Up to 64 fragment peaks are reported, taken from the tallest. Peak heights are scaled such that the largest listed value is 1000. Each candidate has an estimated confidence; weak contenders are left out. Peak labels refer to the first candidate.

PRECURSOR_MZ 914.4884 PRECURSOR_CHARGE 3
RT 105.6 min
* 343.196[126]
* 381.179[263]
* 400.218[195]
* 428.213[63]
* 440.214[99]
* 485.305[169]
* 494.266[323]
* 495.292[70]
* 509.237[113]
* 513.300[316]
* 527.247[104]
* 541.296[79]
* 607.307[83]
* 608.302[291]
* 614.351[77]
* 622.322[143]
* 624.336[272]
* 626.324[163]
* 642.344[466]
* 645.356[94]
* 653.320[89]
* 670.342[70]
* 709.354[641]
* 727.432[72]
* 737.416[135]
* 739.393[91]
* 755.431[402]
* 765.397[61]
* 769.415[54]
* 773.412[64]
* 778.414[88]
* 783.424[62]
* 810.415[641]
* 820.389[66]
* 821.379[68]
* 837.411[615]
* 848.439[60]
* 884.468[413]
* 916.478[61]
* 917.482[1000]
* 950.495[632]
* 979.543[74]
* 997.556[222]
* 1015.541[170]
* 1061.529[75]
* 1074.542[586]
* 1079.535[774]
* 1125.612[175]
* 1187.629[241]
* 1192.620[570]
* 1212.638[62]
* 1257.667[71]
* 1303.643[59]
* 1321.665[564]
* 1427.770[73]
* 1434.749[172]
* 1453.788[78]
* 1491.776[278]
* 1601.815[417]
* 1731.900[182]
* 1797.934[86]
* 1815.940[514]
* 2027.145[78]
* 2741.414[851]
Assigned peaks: 917.482 = y8+, 1187.629 = y11+, 765.397 = y14++, 1212.638 = b10+, 884.468 = y16-H2O++
Top hit: TELENKLQQQLTQAAQELAAEKEK
Reliability: 0.60
Next best: QEGQLRAYGAGLLSSIGELKHALSDK, 0.05
The evidence is split between these peptides.
Measured neutral mass: 2740.443 Da

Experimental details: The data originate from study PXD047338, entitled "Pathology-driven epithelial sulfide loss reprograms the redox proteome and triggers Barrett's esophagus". Organism: Homo sapiens. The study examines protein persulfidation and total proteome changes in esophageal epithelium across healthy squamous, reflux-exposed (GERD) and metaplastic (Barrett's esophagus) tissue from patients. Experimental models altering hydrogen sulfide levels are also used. Experimental condition: material: esophageal biopsy. Protein digestion was performed with trypsin. Instrument of acquisition: timsTOF Pro 2.